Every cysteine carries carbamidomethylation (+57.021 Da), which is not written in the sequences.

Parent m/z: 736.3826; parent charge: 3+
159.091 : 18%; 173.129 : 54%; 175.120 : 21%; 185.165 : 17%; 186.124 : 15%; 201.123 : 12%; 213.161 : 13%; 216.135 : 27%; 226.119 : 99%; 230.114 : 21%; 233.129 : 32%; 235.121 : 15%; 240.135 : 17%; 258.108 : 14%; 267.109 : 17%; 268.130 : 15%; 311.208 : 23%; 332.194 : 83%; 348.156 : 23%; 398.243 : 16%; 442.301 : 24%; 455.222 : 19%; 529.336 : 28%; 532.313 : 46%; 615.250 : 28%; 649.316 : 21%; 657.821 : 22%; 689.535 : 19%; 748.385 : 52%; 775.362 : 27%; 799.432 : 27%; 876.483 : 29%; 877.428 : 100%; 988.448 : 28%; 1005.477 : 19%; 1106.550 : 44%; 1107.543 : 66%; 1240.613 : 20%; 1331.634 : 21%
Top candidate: SKLLSPYSPQTQETDSIGQK
Certainty: very high
Close rivals: nothing close
Modified residues: none | Chemical formula: C95H155N25O35 | Calculated mass: 2206.1117 Da | Bonds covered: 9 of 19 | Species: Mus musculus | Residues whose order the peaks leave open: S1-K2, P6-S8, P9-T11, T14-D15, S16-I17, G18-K20
Ion assignments:
159.091 : 18% <n/a>; 173.129 : 54% <internal-LS-CO>; 175.120 : 21% <n/a>; 185.165 : 17% <n/a>; 186.124 : 15% <n/a>; 201.123 : 12% <internal-LS>; 213.161 : 13% <n/a>; 216.135 : 27% <b2+>; 226.119 : 99% <internal-PQ>; 230.114 : 21% <internal-QT>; 233.129 : 32% <n/a>; 235.121 : 15% <n/a>; 240.135 : 17% <n/a>; 258.108 : 14% <internal-QE>; 267.109 : 17% <n/a>; 268.130 : 15% <n/a>; 311.208 : 23% <b3-H2O+>; 332.194 : 83% <y3+>; 348.156 : 23% <internal-SPY>; 398.243 : 16% <n/a>; 442.301 : 24% <b4+>; 455.222 : 19% <n/a>; 529.336 : 28% <b5+>; 532.313 : 46% <y5+>; 615.250 : 28% <n/a>; 649.316 : 21% <n/a>; 657.821 : 22% <y12-NH3++>; 689.535 : 19% <n/a>; 748.385 : 52% <y7+>; 775.362 : 27% <n/a>; 799.432 : 27% <n/a>; 876.483 : 29% <b8+>; 877.428 : 100% <y8+>; 988.448 : 28% <y9-NH3+>; 1005.477 : 19% <y9+>; 1106.550 : 44% <n/a>; 1107.543 : 66% <n/a>; 1240.613 : 20% <n/a>; 1331.634 : 21% <y12+>

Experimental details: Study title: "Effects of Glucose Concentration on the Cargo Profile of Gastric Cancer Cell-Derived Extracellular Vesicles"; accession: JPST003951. Sample organism: Mus musculus. For digestion, trypsin was used. Which instrument? Q Exactive.